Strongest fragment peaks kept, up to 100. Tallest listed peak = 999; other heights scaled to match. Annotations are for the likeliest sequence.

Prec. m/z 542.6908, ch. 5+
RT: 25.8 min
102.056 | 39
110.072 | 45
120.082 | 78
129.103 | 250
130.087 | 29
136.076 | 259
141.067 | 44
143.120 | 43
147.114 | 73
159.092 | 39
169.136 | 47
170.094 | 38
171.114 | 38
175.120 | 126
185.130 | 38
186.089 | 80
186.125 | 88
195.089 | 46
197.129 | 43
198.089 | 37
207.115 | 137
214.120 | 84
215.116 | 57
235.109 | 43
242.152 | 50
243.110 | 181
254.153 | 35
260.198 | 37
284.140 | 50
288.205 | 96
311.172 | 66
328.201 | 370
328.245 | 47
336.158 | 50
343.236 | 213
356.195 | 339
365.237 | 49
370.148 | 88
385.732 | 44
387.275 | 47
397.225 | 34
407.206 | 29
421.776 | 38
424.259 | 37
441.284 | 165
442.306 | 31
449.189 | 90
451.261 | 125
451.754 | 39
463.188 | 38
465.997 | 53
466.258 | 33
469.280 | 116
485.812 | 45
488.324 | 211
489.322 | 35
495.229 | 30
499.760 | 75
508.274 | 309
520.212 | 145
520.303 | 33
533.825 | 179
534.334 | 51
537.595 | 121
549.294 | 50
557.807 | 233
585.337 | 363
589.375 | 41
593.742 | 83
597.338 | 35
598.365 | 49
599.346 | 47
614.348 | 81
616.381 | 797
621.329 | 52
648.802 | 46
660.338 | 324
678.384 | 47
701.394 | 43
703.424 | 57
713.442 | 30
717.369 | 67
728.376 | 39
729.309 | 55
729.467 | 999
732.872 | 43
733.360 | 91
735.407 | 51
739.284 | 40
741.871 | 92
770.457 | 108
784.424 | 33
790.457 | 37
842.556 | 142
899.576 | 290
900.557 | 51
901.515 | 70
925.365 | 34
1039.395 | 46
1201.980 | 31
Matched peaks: y1 +R (175.120) | y5 (585.337) | y6 +K (713.442) | y7 +G (770.457) | y7^2+ (385.732) | y9^2+ +NM (508.274) | y10^2+ +V (557.807) | y11^2+ +I (614.348) | b2 +SF (235.109) | b3 +T (336.158) | b7 (790.457) | b12^2+ (660.338) | b13^2+ +Y (741.871) | y9-NH3^2+ (499.760) | y10-NH3^2+ (549.294) | b8-NH3 (901.515) | b8-NH3^2+ (451.261) | b13-H2O^2+ (732.872) | b13-NH3^2+ (733.360) | a2 (207.115) | int TIK (343.236) | immonium E (102.056) | immonium F (120.082) | immonium Y (136.076)
Interpretation: SFTIKNVKDGNDYIVNMGKPEIAR
Assignment confidence: 0.90
Theoretical neutral mass: 2708.3956 Da; Error: +8.1 ppm; Matched intensity: 29%; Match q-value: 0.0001; Source protein: Flotillin, C-terminal domain protein (DEACI_0823, A0A8S0WWC2); Position in protein: 172-195; Organism: Acididesulfobacillus acetoxydans; Measured neutral mass: 2708.418 Da
Another precursor seems to contribute: GGAGLIQTVIR (2+, m/z 542.83): b3 (186.089) | b4 (243.110) | y2 (288.205) | b5 (356.195) | y3 (387.275) | b6 (469.280) | y4 (488.324) | b7 (597.338) | y5 (616.381) | y6 (729.467) | y7 (842.556) | y8 (899.576)

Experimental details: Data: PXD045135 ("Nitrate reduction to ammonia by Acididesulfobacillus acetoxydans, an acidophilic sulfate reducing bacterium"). Organism(s): Acididesulfobacillus acetoxydans. Experimental condition: strain: DSM 29876; material: cells; medium: anoxic basal medium with glycerol and yeast extract; time: mid-exponential phase; treatment: sulfate as electron acceptor (20 mM sulfate). Protein digestion was performed with trypsin. Instrument: Orbitrap Exploris 480 (fragmentation by HCD).